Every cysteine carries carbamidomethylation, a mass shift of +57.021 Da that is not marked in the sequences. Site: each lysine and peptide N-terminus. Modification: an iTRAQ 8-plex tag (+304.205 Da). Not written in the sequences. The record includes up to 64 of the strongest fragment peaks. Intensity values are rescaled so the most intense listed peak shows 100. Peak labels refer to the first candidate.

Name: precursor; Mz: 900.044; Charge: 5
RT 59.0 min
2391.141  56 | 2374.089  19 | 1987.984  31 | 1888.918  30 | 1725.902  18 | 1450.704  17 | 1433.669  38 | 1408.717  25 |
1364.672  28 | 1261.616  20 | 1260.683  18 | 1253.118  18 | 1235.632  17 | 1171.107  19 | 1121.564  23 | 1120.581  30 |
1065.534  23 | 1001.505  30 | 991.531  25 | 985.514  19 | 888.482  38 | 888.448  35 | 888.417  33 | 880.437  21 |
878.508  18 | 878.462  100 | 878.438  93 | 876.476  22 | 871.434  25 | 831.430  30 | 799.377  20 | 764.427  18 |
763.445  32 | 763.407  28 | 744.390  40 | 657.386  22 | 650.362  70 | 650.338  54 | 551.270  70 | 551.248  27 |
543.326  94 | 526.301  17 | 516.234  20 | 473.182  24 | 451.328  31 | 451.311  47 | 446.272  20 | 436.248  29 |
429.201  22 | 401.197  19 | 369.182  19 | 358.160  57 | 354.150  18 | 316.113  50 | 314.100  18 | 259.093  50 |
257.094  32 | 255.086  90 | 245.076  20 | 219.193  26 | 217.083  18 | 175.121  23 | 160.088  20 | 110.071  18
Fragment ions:
175.121: y1
446.272: y4
543.326: y5
744.390: y7
831.430: y8
888.448: y9
1888.918: y18
1987.984: y19
2391.141: y23
436.248: b1
551.270: b2
650.338: b3
763.445: b4
878.462: b5
991.531: b6
1120.581: b7
1235.632: b8
1364.672: b9
526.301: y5-NH3
871.434: y9-NH3
2374.089: y23-NH3
1433.669: b10-H2O
217.083: internal-ES
245.076: internal-ED
316.113: internal-DAE
358.160: internal-DLE
429.201: internal-IDAE
110.071: Imm-H
Possible identities:
1) MDVIDLEDESIDAEILNSMAVTNEHFSTALGSSNPSALR, probability 90%
PTMs: only the fixed ones | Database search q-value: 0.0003 | Precursor neutral mass: 4495.184 Da

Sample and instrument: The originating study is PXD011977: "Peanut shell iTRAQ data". organism=Arachis hypogaea. Recorded for this sample: run type: fraction series; material: shell; extract: high-pH reversed-phase peptide fraction; itraq channels: mixed treatment conditions. Peptides were produced with trypsin as the protease. Instrument: TripleTOF 5600.